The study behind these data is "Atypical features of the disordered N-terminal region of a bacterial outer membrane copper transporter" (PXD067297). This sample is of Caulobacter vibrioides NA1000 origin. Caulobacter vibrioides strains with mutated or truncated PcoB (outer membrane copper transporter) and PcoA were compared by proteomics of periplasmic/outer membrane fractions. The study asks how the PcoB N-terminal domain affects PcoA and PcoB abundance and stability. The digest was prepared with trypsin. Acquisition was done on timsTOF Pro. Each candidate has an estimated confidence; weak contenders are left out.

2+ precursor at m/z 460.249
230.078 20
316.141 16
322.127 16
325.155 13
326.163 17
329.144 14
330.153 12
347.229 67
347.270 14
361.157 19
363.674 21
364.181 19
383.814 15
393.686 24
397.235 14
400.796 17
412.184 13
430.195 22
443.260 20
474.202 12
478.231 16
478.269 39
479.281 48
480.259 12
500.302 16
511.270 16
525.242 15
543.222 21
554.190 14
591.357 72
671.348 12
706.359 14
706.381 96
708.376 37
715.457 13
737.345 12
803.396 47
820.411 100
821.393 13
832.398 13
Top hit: VNDIMSIK - 0.99
Mods: none; Chemical formula: C39H70N10O13S; Explained intensity: 46%; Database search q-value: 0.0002; From protein: tRNA 2-methylthioadenosine synthase-like protein (CCNA_03798, A0A0H3CEE4); Protein's organism: Caulobacter vibrioides; Neutral mass: 918.483 Da; Residues the ladder does not order: S6-K8
Fragment matches:
230.08	int ND
329.14	b3
347.23	y3
474.20	int NDIM
478.27	y4
591.36	y5
706.38	y6
803.40	y7-NH3
820.41	y7